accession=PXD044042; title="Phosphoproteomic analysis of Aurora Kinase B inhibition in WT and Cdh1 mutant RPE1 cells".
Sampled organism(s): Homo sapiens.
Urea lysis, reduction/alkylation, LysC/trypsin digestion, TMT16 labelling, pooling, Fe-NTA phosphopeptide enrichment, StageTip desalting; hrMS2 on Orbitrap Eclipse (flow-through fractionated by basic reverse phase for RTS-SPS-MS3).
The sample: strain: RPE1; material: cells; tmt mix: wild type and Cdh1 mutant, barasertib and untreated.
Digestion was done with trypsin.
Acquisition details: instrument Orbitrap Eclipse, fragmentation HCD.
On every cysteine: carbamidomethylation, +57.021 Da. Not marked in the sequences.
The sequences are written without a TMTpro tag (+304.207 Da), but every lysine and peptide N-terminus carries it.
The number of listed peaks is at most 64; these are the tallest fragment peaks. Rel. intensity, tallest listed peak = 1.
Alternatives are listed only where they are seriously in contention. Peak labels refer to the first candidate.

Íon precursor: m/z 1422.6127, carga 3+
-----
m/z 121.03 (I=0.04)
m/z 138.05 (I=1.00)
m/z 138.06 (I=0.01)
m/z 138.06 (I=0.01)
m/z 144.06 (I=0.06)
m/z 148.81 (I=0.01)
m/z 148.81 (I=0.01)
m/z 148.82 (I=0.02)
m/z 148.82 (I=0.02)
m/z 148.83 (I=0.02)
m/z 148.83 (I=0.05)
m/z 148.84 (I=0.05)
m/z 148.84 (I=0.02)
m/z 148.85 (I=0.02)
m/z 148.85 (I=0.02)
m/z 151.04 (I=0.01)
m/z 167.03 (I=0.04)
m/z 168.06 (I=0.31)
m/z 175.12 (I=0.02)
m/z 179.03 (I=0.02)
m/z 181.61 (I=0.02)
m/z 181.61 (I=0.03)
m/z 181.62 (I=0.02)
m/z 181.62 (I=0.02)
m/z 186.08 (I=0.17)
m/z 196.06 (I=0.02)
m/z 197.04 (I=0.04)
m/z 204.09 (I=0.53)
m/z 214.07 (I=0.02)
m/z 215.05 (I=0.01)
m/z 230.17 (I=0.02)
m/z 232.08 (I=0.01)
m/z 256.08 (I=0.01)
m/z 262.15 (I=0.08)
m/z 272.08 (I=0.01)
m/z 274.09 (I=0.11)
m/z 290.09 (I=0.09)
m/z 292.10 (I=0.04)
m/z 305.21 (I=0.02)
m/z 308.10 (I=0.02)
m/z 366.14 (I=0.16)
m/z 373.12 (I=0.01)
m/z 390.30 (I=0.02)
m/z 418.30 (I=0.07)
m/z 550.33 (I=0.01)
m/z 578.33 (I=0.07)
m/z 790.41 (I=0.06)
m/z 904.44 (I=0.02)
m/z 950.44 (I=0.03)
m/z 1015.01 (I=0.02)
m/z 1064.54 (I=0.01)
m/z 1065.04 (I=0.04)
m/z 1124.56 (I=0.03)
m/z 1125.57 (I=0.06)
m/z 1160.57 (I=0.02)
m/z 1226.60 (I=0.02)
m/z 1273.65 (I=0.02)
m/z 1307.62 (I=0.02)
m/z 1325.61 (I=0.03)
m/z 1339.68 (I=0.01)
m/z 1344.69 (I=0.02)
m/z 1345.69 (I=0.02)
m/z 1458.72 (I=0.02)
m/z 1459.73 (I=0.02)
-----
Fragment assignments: -
Best hit: no confident match
Precursor neutral mass: 4264.816 Da